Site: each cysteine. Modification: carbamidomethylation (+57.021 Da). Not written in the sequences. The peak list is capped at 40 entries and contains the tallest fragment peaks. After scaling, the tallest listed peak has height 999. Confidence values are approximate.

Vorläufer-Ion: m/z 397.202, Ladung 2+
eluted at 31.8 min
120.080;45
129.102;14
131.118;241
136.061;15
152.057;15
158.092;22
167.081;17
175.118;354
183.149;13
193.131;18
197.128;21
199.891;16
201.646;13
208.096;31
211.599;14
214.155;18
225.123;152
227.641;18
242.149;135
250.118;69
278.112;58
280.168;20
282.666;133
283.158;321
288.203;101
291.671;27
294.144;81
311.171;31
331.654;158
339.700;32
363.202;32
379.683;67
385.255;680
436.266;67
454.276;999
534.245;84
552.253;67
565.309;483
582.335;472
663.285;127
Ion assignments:
  158.09 y1-NH3
  175.12 y1
  214.16 a3
  227.64 y4-H3PO4++
  242.15 b3
  288.20 y2
  291.67 y6-H3PO4++
  311.17 b4-H3PO4
  331.65 y6-H2O++
  385.26 y3
  454.28 y4-H3PO4
  534.25 y4-H2O
  552.25 y4
  582.34 y6-H3PO4
  663.29 y6-NH3
Top hit: LAGS[+79.9663]PIR
Estimated confidence: 98%
Not ruled out: nothing close
Modified residues: phosphorylation on S4
Formula: C31H57N10O12P
Intensity explained: 62%
Backbone bonds with an ion: 4 of 6
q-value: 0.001
Protein match: MAP kinase-activating death domain protein (MADD, Q8WXG6)
Protein positions: 1267-1273
Protein's organism: Homo sapiens
Precursor neutral mass: 792.389 Da

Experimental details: organism=Homo sapiens. Experimental condition: material: cancer cell line. The proteins were cleaved with trypsin. Instrument: Q Exactive Plus.